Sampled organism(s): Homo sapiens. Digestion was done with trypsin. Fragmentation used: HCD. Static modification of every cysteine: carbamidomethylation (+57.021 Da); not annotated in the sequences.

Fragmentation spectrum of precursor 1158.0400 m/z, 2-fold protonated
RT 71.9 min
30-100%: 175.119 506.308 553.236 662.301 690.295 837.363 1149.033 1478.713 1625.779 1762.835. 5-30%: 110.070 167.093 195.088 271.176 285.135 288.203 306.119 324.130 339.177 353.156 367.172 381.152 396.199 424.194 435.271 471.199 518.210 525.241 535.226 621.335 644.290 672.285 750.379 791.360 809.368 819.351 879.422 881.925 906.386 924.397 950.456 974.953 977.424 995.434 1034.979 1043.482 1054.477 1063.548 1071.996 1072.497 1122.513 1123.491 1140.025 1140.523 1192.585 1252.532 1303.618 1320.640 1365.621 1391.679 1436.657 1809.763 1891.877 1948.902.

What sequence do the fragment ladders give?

The 2+ precursor at m/z 1158.0400 corresponds to a neutral mass of 2314.065 Da.

The y-ion series, read from the C-terminus, with a start of 19.018 (water plus a proton):
y1 175.119: +156.101 = R
y2 288.203: +113.084 = L/I
y3 435.271: +147.068 = F
y4 506.308: +71.037 = A
y5 621.335: +115.027 = D
y6 750.379: +129.044 = a gap consistent with E
y7 879.422: +129.043 = E
y8 950.456: +71.034 = A
y9 1063.548: +113.092 = L/I
y10 1192.585: +129.037 = E
y11 1320.640: +128.055 = Q
y12 1391.679: +71.039 = A
y13 1478.713: +87.034 = S
y14 1625.779: +147.066 = F
y15 1762.835: +137.056 = H
y16 1891.877: +129.042 = E
y17 1948.902: +57.025 = G
What is left from the last y ion to MH+: 366.17 = a gap of unknown composition

Reading the b ions from the N-terminus, with a proton (1.007) as the start:
b? 367.172: +366.165 = a gap of unknown composition
b? 424.194: +57.022 = G
b? 553.236: +129.042 = E
b? 690.295: +137.059 = H
b? 837.363: +147.068 = F
b? 924.397: +87.034 = S
b? 995.434: +71.037 = A
b? 1123.491: +128.057 = Q
b? 1252.532: +129.041 = E
b? 1365.621: +113.089 = L/I
b? 1436.657: +71.036 = A
b? 1809.763: +373.106 = a gap of unknown composition

Result: [366.165 Da]GEHFSAQELAE[129.044 Da]DAFLR, incomplete where a mass is shown. Any L could be I.

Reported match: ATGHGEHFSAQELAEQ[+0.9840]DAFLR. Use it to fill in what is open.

366.165 = ATGH (calculated 366.165)
129.044 = Q[+0.9840] (calculated 129.043)
Peptide mass: 2314.061 Da (calculated).

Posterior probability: 99%
Ion assignments:
mz,ion
175.119,y1+
288.203,y2+
435.271,y3+
506.308,y4+
621.335,y5+
750.379,y6+
879.422,y7+
950.456,y8+
1063.548,y9+
1192.585,y10+
1320.640,y11+
1391.679,y12+
1478.713,y13+
1625.779,y14+
1762.835,y15+
881.925,y15++
1891.877,y16+
1948.902,y17+
974.953,y17++
1043.482,y18++
1071.996,y19++
1122.513,y20++
367.172,b4+
424.194,b5+
553.236,b6+
690.295,b7+
837.363,b8+
924.397,b9+
995.434,b10+
1123.491,b11+
1252.532,b12+
1365.621,b13+
1436.657,b14+
1809.763,b17+
271.176,y2-NH3+
1303.618,y11-NH3+
1034.979,y18-NH3++
535.226,b6-H2O+
672.285,b7-H2O+
819.351,b8-H2O+
906.386,b9-H2O+
977.424,b10-H2O+
339.177,a4+
396.199,a5+
525.241,a6+
662.301,a7+
809.368,a8+
1149.033,parent-H2O++
167.093,int GH-CO
195.088,int GH
285.135,int HF
306.119,int HGE-H2O
324.130,int HGE
353.156,int TGHG
381.152,int GHGE
471.199,int GEHF
110.070,immonium H
1072.497,y19++ 13C